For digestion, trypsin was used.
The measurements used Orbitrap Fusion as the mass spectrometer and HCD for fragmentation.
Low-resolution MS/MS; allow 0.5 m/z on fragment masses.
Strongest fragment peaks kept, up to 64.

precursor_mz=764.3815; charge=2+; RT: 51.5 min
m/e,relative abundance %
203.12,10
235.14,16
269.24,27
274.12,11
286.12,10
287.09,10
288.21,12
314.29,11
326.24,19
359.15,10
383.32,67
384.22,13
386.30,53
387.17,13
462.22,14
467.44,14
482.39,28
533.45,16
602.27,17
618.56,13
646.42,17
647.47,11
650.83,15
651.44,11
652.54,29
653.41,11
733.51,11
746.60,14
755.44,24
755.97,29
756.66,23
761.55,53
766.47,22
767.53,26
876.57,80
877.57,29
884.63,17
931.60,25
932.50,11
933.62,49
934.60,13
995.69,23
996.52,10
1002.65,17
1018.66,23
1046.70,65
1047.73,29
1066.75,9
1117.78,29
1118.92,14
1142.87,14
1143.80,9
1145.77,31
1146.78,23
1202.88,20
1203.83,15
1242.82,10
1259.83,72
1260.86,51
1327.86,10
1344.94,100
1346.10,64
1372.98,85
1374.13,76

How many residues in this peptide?
The peptide is 15 residues long.

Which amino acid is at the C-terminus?
Histidine [H].

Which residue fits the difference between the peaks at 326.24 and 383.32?
The gap comes to 57.08. The residue that fits is glycine (G), residue mass 57.02.

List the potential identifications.
RGGDFIDDGLVGGIH
Estimated confidence: 0.99

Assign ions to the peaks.
269.24	y2
326.24	y3
383.32	y4
482.39	y5
652.54	y7
767.53	y8
995.69	y10
1142.87	y11
386.30	b4
533.45	b5
646.42	b6
761.55	b7
876.57	b8
933.62	b9
1046.70	b10
1145.77	b11
1202.88	b12
1259.83	b13
1372.98	b14
1242.82	b13-NH3
618.56	a6
755.44	p-H2O^2
384.22	y4 isotope
387.17	b4 isotope
653.41	y7 isotope
877.57	b8 isotope
934.60	b9 isotope
996.52	y10 isotope
1047.73	b10 isotope
1143.80	y11 isotope
1146.78	b11 isotope
1203.83	b12 isotope
1260.86	b13 isotope
1374.13	b14 isotope

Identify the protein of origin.
Amidophosphoribosyltransferase 2, chloroplastic (ASE2, Q9STG9), residues 539 to 553 (other genes whose proteins hold it: 1).

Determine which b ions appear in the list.
b4, b5, b6, b7, b8, b9, b10, b11, b12, b13 and b14.

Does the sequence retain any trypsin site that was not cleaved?
Missed cleavage count: 1; located after R1.

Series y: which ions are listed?
y2, y3, y4, y5, y7, y8, y10 and y11.